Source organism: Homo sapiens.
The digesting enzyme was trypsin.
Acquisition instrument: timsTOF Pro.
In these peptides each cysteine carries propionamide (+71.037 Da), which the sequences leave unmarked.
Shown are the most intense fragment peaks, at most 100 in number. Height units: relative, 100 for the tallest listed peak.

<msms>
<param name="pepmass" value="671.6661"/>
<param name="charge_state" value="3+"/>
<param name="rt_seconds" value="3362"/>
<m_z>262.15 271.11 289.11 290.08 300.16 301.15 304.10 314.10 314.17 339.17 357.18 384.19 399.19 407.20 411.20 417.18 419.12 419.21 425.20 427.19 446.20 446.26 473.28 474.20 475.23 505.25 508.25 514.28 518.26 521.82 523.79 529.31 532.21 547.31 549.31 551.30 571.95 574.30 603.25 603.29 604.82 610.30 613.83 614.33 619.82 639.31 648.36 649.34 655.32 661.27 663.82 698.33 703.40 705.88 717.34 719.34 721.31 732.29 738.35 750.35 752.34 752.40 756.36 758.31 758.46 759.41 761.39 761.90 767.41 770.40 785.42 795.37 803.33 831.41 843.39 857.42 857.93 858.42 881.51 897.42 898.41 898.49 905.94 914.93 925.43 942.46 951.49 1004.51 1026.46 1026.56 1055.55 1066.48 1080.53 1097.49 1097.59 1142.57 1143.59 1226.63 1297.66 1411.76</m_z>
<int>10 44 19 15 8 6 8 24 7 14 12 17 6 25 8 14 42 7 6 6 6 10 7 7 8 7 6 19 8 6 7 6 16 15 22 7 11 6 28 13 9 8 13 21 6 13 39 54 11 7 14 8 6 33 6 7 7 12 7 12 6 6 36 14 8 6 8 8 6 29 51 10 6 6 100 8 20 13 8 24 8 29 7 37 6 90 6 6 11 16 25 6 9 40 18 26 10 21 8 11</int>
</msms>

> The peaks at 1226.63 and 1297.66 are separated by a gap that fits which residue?
The two peaks differ by 71.03; this matches alanine (A), residue mass 71.04.

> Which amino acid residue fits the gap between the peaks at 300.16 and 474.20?
gap=174.04; residue=cysteine (C) with propionamide; residue mass=174.05

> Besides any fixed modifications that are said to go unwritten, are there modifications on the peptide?
No modifications to list.

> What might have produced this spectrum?
ALDCELAEAQLHTTAIDK (prob. 99%)

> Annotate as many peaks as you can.
446.26 y_4 | 547.31 y_5 | 648.36 y_6 | 785.42 y_7 | 898.49 y_8 | 1026.56 y_9 | 1097.59 y_10 | 549.31 y_10++ | 1226.63 y_11 | 613.83 y_11++ | 1297.66 y_12 | 649.34 y_12++ | 705.88 y_13++ | 770.40 y_14++ | 857.42 y_15++ | 571.95 y_15+++ | 914.93 y_16++ | 300.16 b_3 | 474.20 b_4 | 603.25 b_5 | 767.41 y_7-H2O | 604.82 y_11-H2O++ | 761.39 y_14-H2O++ | 761.90 y_14-NH3++ | 905.94 y_16-H2O++ | 698.33 b_6-H2O | 898.41 b_8-H2O | 1097.49 b_10-H2O | 925.43 b_17-NH3++ | 446.20 a_4 | 314.17 int ELA | 411.20 int HTTA | 419.12 int DCE | 532.21 int LDCE